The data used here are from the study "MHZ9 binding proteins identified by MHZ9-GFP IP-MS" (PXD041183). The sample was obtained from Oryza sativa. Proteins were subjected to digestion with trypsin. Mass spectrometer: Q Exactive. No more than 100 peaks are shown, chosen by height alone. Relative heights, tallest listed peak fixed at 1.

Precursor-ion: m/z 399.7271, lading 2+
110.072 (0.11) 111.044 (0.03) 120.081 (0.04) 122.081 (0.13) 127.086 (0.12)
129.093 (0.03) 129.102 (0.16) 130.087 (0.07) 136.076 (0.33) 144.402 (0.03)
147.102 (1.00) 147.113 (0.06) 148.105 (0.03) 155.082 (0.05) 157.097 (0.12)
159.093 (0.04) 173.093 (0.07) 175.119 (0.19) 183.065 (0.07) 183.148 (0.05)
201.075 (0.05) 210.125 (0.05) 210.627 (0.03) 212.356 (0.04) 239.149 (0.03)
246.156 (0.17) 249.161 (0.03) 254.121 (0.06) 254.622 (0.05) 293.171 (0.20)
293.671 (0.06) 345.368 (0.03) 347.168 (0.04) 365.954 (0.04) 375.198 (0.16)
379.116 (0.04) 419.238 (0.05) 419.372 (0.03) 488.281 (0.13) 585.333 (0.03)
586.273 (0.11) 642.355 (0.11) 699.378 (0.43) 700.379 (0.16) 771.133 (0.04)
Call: VGGPIEAR
Match confidence: almost certain, 99%
Modifications: none; Chemical formula: C34H59N11O11; Precursor mass error: +0.1 ppm; Cleavages seen: 7 of 7; Species: Oryza sativa; Neutral mass: 797.440 Da; Residues the ladder does not order: none
Ion assignments: 175.119 y1 | 246.156 y2 | 375.198 y3 | 488.281 y4 | 585.333 y5 | 293.171 y5 2+ | 642.355 y6 | 699.378 y7 | 157.097 b2 | 129.102 a2 | 293.671 y5 2+ isotope | 700.379 y7 isotope